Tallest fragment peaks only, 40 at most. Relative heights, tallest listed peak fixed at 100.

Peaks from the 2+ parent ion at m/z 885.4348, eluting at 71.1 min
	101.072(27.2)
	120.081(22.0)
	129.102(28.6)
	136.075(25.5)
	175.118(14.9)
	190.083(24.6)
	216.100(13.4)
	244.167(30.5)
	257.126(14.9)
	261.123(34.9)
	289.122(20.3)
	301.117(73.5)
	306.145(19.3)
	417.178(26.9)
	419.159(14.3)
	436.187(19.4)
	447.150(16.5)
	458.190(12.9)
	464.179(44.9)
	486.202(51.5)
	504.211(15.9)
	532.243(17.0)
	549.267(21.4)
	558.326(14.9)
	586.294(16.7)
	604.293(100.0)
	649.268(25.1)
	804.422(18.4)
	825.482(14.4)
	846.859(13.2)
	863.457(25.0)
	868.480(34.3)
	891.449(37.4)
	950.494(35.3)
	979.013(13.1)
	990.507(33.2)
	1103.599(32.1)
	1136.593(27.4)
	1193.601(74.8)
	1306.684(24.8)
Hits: {"(+26)-DFQSYIVSSLPGSTDK": 0.85}
Calculated monoisotopic mass: 1768.8519 Da
Precursor error: +1.8 ppm
Bond coverage: 8 of 15
Neutral mass: 1768.855 Da
Annotation:
y6	604.293
b4-H2O	486.202
y9	891.449
a2	261.123
y10	990.507
y11	1103.599
y1-H2O	129.102
Imm-Q	101.072
b3	417.178
Imm-Y	136.075
b5-H2O	649.268
Imm-F	120.081
b2	289.122
y8	804.422
y6-H2O	586.294
b4	504.211
internal QS	216.100
internal PGSTD	458.190

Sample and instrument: Material from Saccharomyces cerevisiae was analysed. Sample conditions: material: mitochondria; genotype: wild type; method: Orbitrap Exploris 480, DDA positive mode. Enzymatic digestion was performed using trypsin. Fragmentation: HCD.